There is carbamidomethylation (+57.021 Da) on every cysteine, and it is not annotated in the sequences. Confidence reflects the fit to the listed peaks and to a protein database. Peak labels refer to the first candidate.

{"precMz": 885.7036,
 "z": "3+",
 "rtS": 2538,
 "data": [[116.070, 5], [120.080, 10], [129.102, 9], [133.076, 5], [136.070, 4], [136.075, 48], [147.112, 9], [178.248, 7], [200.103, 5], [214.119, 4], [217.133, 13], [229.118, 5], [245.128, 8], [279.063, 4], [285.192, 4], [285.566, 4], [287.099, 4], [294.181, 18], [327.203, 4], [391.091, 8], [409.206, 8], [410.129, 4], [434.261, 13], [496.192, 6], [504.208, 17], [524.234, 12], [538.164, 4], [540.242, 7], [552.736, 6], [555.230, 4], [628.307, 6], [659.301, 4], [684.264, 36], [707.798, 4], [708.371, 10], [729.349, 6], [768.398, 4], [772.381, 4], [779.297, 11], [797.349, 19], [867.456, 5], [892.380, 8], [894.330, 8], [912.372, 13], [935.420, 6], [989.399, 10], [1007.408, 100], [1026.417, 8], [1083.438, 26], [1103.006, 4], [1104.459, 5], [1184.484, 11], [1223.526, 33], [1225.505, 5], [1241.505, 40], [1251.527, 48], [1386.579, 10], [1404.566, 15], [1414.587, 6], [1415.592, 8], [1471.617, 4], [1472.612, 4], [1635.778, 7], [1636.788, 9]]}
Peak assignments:
imm(F): 120.080
y1-H2O: 129.102
imm(Y): 136.075
y1: 147.112
int(PF-CO): 217.133
b2: 229.118
int(PF): 245.128
int(M[Dioxidation]D): 279.063
int(GND): 287.099
y2: 294.181
int(CDD): 391.091
y3: 409.206
b8^2+: 504.208
y4: 524.234
b9^2+: 552.736
b5: 628.307
y5: 684.264
b11^2+: 707.798
b6: 729.349
y6: 797.349
b7: 892.380
y7: 912.372
b8-H2O: 989.399
b8: 1007.408
y8: 1026.417
y9: 1083.438
b9: 1104.459
y10: 1184.484
a10: 1223.526
y11: 1241.505
b10: 1251.527
y12: 1404.566
b11: 1414.587
b11 13C: 1415.592
b12: 1471.617
b12 13C: 1472.612
Peptide call: IDRNETM[Dioxidation]DPFYGTGNDICDDFK (confidence 90%)
Mods: dioxidation on M7 | Calculated monoisotopic mass: 2654.0901 Da | Error: -0.4 ppm | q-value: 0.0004 | Order not fixed by the main ion series: I1-D2, R3-E5

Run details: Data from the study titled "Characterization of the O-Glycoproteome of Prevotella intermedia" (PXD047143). The sample comes from Prevotella intermedia ATCC 25611 = DSM 20706. The sample: strain: ATCC 25611. Digested with trypsin. The instrument used was Orbitrap Fusion Lumos.